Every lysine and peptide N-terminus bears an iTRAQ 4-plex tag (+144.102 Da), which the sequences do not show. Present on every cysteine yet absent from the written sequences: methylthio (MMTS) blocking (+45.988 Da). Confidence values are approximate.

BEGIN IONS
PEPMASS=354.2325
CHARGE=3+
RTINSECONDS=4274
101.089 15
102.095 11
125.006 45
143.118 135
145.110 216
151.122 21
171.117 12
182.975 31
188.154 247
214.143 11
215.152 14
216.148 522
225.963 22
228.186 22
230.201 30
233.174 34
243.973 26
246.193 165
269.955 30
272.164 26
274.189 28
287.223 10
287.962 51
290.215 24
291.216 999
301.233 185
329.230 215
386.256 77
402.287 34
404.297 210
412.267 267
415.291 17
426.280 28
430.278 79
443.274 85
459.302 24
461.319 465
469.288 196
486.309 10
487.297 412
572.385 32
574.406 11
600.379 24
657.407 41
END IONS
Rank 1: AITGLGLK
How sure: near certain, 99%
Mods: only the fixed ones
Molecular formula: C43[13C]6H89N11[15N]2O12
Theoretical neutral mass: 1059.6896 Da
Share of listed intensity explained: 82%
Cleavages seen: 7 of 7
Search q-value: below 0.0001
Protein match: Large ribosomal subunit protein bL12 (rplL, B5ELX1)
Position in protein: 82-89
Order not shown by the fragments: none
Peak identities:
m/z 291.216: y1
m/z 404.297: y2
m/z 461.319: y3
m/z 574.406: y4
m/z 216.148: b1
m/z 329.230: b2
m/z 430.278: b3
m/z 487.297: b4
m/z 600.379: b5
m/z 657.407: b6
m/z 274.189: y1-NH3
m/z 412.267: b3-H2O
m/z 469.288: b4-H2O
m/z 188.154: a1
m/z 301.233: a2
m/z 402.287: a3
m/z 459.302: a4
m/z 572.385: a5
m/z 145.110: intact tag

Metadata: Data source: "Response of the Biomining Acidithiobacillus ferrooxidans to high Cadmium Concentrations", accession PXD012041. The sample is from Acidithiobacillus ferrooxidans ATCC 53993. Proteins were digested with trypsin. Mass spectrometer used: TripleTOF 5600.